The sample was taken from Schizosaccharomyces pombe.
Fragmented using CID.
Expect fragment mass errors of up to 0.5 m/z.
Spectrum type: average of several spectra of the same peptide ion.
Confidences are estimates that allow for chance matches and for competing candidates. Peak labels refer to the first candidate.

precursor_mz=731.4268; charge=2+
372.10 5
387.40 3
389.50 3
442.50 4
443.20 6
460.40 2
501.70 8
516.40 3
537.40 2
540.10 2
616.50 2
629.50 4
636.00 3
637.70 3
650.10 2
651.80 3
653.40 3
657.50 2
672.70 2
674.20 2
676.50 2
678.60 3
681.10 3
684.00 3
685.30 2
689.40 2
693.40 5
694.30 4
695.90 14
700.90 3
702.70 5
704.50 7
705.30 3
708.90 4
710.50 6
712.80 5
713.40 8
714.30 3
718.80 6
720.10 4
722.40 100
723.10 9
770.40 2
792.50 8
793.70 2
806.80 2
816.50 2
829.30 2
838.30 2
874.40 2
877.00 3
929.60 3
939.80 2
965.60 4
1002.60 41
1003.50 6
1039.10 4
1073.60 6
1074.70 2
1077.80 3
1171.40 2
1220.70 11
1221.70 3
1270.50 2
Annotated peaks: {"y_3 +LVR": 387.40, "y_4 +E": 516.40, "y_5 +L": 629.50, "y_6 +Y": 792.50, "y_8 +PI": 1002.60, "y_9 +A": 1073.60, "y_9^2+": 537.40, "y_10 +F": 1220.70, "b_4": 460.40, "b_3-17": 372.10, "b_4-17": 443.20, "b_6-17": 653.40, "b_8-17": 929.60, "prec-18^2+": 722.40, "y_8 isotope": 1003.50, "y_9 isotope": 1074.70, "y_10 isotope": 1221.70}
First choice: QLFAPIYLELVR
ID confidence: high, 99%
Mods: none | Chemical formula: C71H112N16O17 | Intensity explained: 55% | Taxon: Schizosaccharomyces pombe | Order not shown by the fragments: Q1-L2, P5-I6, L10-R12